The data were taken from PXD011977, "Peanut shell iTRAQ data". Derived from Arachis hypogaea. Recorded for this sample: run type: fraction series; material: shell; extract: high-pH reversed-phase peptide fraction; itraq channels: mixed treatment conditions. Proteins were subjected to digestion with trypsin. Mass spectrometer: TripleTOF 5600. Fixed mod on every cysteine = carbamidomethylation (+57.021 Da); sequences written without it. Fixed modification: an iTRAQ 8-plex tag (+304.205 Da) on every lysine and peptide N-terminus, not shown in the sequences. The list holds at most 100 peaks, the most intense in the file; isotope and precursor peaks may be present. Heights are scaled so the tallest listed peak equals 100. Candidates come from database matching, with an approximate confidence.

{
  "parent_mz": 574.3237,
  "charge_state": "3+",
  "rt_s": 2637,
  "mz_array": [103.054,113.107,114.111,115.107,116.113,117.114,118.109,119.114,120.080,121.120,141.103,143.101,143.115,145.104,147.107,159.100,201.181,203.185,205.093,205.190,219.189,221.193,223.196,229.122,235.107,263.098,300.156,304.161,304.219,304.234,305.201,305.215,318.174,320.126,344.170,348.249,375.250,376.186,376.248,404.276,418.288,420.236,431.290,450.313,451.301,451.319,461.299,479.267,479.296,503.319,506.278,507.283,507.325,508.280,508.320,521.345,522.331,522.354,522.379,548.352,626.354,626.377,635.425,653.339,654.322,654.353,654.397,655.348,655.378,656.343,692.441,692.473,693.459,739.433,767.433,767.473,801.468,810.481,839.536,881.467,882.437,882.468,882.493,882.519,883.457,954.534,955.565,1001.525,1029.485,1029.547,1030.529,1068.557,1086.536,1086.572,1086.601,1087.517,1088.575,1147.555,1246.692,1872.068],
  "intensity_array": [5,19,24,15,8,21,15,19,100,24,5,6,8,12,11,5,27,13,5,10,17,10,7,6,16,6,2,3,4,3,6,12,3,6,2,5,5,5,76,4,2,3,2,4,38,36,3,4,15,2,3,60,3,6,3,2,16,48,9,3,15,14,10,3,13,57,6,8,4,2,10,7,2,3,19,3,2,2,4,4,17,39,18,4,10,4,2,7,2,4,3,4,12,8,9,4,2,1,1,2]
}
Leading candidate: AMFIDFGLAK 0.99
Modifications: only the fixed ones
Formula: C67[13C]14H129N17[15N]2O19S
Monoisotopic mass: 1719.9843 Da
Precursor error: -20.3 ppm
Explained intensity: 55%
Bond coverage: 9 of 9
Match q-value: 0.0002
Measured neutral mass: 1719.949 Da
Fragment annotation:
| m/z | ion |
|---|---|
| 113.107 | reporter ion |
| 114.111 | reporter ion |
| 115.107 | reporter ion |
| 116.113 | reporter ion |
| 117.114 | reporter ion |
| 118.109 | reporter ion |
| 119.114 | reporter ion |
| 121.120 | reporter ion |
| 205.093 | internal FG |
| 229.122 | internal ID |
| 235.107 | internal DF-CO |
| 263.098 | internal DF |
| 305.215 | tag ion |
| 320.126 | internal DFG |
| 348.249 | a1 |
| 376.186 | internal FID |
| 376.248 | b1 |
| 451.319 | y1 |
| 479.296 | a2 |
| 507.283 | b2 |
| 508.280 | b2 isotope |
| 522.354 | y2 |
| 626.354 | a3 |
| 635.425 | y3 |
| 654.353 | b3 |
| 655.348 | b3 isotope |
| 656.343 | b3 2nd isotope |
| 692.473 | y4 |
| 767.433 | b4 |
| 839.536 | y5 |
| 882.468 | b5 |
| 883.457 | b5 isotope |
| 954.534 | y6 |
| 1029.547 | b6 |
| 1068.557 | b7-H2O |
| 1086.572 | b7 |